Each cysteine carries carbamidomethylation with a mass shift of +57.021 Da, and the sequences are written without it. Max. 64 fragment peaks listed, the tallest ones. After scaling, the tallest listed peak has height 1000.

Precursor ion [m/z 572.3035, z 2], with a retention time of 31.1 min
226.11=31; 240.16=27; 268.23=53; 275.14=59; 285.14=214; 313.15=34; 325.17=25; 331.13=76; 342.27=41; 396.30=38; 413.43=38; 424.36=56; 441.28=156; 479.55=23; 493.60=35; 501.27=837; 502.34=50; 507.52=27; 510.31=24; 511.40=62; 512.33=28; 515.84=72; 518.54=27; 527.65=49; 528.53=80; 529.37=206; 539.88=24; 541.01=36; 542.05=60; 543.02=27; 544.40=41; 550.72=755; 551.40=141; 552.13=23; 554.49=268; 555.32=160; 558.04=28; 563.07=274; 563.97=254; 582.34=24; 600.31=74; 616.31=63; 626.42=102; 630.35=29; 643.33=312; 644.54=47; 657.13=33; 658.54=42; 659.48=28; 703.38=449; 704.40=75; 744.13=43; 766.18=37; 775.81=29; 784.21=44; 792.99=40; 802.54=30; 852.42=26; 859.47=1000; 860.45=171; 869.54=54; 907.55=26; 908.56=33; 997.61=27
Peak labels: y8+ (859.47) | y4+ (501.27) | y6+ (703.38) | b6+ (643.33) | p-H2O++ (563.07) | b2+ (285.14) | y8+ isotope (860.45) | b4+ (441.28) | b6-NH3+ (626.42) | y6+ isotope (704.40) | y5+ (616.31) | y2+ (275.14) | b8+ (869.54) | b2-NH3+ (268.23) | y4+ isotope (502.34) | b3+ (342.27) | b9+ (997.61) | b8-NH3+ (852.42) | b3-NH3+ (325.17) | b5-H2O+ (510.31)
Proposed sequence: LK[Carbamyl]GVSDPEQK
Confidence in the match: 85%
Modifications: carbamylation on K2
Elemental formula: C48H82N14O18
Monoisotopic mass: 1142.5932 Da
Error: -0.6 ppm
Protein: GMP synthase [glutamine-hydrolyzing] (guaA, P29727)
Protein positions: 289-298
Protein's organism: Bacillus subtilis
Order not shown by the fragments: L1-K2, P7-E8

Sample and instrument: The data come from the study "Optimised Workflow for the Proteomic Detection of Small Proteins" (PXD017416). Biological source: Bacillus subtilis subsp. subtilis str. 168. Experimental condition: strain: 168 trp+; material: cells; extract: Lys-C digest; method: LTQ Orbitrap Elite, CID. Fragmentation used: CID. MS2 resolution: low (0.5 m/z tolerance).